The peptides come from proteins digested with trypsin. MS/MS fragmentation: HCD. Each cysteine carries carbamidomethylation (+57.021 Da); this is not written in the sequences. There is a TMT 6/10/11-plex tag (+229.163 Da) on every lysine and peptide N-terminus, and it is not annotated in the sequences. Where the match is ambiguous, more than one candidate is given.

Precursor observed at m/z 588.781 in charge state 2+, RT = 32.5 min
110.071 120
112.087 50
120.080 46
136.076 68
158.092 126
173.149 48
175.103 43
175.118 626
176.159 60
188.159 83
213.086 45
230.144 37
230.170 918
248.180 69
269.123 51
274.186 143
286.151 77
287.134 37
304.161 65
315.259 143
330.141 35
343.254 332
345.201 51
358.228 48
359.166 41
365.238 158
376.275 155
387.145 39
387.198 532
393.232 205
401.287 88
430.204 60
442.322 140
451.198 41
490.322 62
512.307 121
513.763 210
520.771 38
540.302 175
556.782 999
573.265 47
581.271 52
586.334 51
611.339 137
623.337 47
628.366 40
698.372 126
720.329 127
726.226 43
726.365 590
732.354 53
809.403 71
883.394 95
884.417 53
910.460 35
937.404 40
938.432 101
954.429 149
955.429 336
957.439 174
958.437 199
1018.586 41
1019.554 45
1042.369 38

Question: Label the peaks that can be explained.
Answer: 175.118 [y1 +R], 304.161 [y2 +E], 451.198 [y3 +M[+15.9949]], 393.232 [b1 +Y], 540.302 [b2 +F], 611.339 [b3 +A], 726.365 [b4 +D], 158.092 [y1-NH3], 286.151 [y2-H2O], 287.134 [y2-NH3], 387.198 [y3-CH4SO], 573.265 [y5-CH4SO], 720.329 [y6-CH4SO], 809.403 [b5-CH4SO], 365.238 [a1], 512.307 [a2], 698.372 [a4], 556.782 [prec-CH4SO(2+)], 112.087 [R-NH3 immonium], 120.080 [F immonium], 136.076 [Y immonium], 230.170 [cleaved tag]

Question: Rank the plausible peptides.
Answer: YFADM[+15.9949]ER [near certain, 99%]